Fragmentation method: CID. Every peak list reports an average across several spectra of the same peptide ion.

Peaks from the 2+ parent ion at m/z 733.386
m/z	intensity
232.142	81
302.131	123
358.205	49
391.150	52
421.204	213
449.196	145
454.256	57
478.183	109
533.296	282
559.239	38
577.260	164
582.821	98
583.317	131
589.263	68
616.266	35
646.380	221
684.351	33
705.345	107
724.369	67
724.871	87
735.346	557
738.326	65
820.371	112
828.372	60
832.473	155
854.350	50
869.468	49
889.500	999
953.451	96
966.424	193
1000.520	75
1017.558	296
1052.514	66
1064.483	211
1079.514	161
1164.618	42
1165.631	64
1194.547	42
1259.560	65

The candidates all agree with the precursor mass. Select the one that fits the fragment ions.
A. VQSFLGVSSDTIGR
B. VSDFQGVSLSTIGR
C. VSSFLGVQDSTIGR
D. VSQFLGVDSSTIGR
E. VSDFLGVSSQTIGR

B
Matched b and y ions by option: 2 for A, 12 for B, 3 for C, 3 for D and 6 for E.

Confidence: 99%
What each peak is: y2 (232.142), y5 (533.296), y6 (646.380), y8 (832.473), y9 (889.500), y10 (1017.558), y11 (1164.618), y11++ (582.821), b3 (302.131), b4 (449.196), b5 (577.260), b8 (820.371), y7-H2O++ (358.205), y10-NH3 (1000.520), b5-H2O (559.239), b6-H2O (616.266), a4 (421.204), parent-H2O++ (724.369), parent-NH3++ (724.871), internal DFQ (391.150), internal SDFQ (478.183), y11++ isotope (583.317)